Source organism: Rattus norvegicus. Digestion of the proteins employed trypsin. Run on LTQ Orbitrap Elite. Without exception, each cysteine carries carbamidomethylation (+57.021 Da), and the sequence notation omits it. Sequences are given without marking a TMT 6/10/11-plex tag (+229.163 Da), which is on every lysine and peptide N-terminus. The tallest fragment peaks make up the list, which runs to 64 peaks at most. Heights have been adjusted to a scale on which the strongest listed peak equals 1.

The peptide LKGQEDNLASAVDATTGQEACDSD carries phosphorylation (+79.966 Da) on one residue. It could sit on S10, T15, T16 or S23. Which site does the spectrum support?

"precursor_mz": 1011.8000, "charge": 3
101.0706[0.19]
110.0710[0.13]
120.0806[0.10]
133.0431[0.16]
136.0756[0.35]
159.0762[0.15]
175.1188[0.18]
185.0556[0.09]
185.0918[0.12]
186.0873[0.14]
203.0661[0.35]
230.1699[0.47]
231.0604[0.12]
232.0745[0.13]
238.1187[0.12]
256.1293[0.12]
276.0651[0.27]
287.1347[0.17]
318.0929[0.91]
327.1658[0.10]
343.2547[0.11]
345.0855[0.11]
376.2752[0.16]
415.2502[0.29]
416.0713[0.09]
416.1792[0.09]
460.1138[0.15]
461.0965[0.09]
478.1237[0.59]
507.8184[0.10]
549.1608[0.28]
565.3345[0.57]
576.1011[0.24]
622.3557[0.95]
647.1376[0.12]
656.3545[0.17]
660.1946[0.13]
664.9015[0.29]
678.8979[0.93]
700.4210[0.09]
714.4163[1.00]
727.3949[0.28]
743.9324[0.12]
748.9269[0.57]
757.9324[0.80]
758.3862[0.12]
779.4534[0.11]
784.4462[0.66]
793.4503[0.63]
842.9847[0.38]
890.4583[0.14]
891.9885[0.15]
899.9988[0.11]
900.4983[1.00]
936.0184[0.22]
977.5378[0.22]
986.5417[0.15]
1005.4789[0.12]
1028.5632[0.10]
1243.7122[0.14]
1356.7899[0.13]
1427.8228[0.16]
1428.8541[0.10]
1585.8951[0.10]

The modified site is S23, giving LKGQEDNLASAVDATTGQEACDS[+79.9663]D. S23 accounts for y3 at 416.0713, y4 at 576.1011 and y5 at 647.1376, which T16 cannot do. Supporting ion data: y4 at 576.1011, y5 at 647.1376 and b15++ at 986.5417. Fit: S23, not T15. Ion(s) b10++ at 757.9324, b11++ at 793.4503 and b13++ at 900.4983: match for S23, no match for S10.

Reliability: 0.99
Peak identities: [(416.0713, "y3"), (576.1011, "y4"), (647.1376, "y5"), (343.2547, "b1"), (507.8184, "b5++"), (565.3345, "b6++"), (1243.7122, "b7"), (622.3557, "b7++"), (1356.7899, "b8"), (678.8979, "b8++"), (1427.8228, "b9"), (714.4163, "b9++"), (757.9324, "b10++"), (1585.8951, "b11"), (793.4503, "b11++"), (842.9847, "b12++"), (900.4983, "b13++"), (936.0184, "b14++"), (986.5417, "b15++"), (203.0661, "y2-H3PO4"), (318.0929, "y3-H3PO4"), (478.1237, "y4-H3PO4"), (549.1608, "y5-H3PO4"), (748.9269, "b10-H2O++"), (784.4462, "b11-H2O++"), (891.9885, "b13-NH3++"), (977.5378, "b15-H2O++"), (159.0762, "int AS"), (186.0873, "int GQ"), (232.0745, "int AC"), (276.0651, "int CD"), (287.1347, "int TGQ"), (416.1792, "int TGQE"), (101.0706, "immonium Q"), (133.0431, "immonium C(cam)"), (230.1699, "cleaved tag")]